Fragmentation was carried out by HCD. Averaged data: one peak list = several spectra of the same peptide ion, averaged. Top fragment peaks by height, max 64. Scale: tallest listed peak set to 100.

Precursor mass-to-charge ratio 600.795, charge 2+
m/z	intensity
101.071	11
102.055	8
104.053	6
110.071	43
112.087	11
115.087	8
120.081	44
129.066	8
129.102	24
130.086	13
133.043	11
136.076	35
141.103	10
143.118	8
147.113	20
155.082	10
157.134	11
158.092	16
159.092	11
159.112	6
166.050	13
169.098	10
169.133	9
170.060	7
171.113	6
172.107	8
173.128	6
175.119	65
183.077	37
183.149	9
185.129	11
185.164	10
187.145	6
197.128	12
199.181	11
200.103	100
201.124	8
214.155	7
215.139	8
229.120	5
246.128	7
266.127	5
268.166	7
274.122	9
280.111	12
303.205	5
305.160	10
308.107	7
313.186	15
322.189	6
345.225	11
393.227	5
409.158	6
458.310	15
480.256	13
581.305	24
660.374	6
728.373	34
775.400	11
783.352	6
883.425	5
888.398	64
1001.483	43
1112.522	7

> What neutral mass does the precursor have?
Using (m/z − 1.00728) × 2, the mass is 1199.575 Da.

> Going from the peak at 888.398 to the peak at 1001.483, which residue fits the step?
Measured gap 113.085 versus residue mass 113.084: a match to leucine or isoleucine (L/I).

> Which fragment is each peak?
175.119 = y1; 322.189 = y2; 393.227 = y3; 480.256 = y4; 581.305 = y5; 728.373 = y6; 888.398 = y7; 1001.483 = y8; 200.103 = b2; 313.186 = b3; 158.092 = y1-NH3; 305.160 = y2-NH3; 1112.522 = y9-NH3; 183.077 = b2-NH3; 172.107 = a2; 246.128 = int IC[+57.0215]-CO; 274.122 = int IC[+57.0215]; 280.111 = int C[+57.0215]F-CO; 308.107 = int C[+57.0215]F; 409.158 = int C[+57.0215]FT; 101.071 = imm Q; 112.087 = imm R-NH3; 120.081 = imm F; 133.043 = imm C(cam)

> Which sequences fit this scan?
1. AQIC[+57.0215]FTSAFR (0.99)

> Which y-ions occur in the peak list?
y1, y2, y3, y4, y5, y6, y7 and y8.

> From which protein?
Probable transporter YedE (yedE, P31064), residues 238 to 247.

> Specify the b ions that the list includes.
b2 and b3.

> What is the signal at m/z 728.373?
Identity of m/z 728.373: y6 - the last 6 residues (FTSAFR), charge 1+.